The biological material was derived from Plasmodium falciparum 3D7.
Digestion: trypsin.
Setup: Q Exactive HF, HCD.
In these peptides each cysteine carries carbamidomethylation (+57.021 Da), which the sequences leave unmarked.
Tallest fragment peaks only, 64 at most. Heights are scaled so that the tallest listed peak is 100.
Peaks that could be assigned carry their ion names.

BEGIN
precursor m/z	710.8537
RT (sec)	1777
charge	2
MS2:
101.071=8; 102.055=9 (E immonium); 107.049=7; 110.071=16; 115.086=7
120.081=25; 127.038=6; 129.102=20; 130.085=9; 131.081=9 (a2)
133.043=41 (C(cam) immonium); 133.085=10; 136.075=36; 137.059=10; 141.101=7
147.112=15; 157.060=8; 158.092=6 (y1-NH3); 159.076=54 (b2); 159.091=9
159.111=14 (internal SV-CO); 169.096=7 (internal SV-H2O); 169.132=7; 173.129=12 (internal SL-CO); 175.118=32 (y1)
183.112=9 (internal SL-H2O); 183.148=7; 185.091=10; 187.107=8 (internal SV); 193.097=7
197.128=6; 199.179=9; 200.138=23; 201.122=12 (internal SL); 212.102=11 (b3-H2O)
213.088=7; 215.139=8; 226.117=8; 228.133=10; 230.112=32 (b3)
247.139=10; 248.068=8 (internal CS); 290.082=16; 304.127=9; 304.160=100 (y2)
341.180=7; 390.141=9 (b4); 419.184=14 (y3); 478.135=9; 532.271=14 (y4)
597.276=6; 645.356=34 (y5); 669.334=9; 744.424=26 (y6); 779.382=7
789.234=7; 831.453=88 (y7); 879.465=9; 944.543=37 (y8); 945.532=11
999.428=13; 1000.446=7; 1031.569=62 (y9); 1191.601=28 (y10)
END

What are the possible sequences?
* TGACSLSVLIDER, good

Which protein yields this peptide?
Protein phosphatase PPM8, putative (PF3D7_1135100, Q8II13), residues 457 to 469.

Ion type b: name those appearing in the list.
b2, b3 and b4.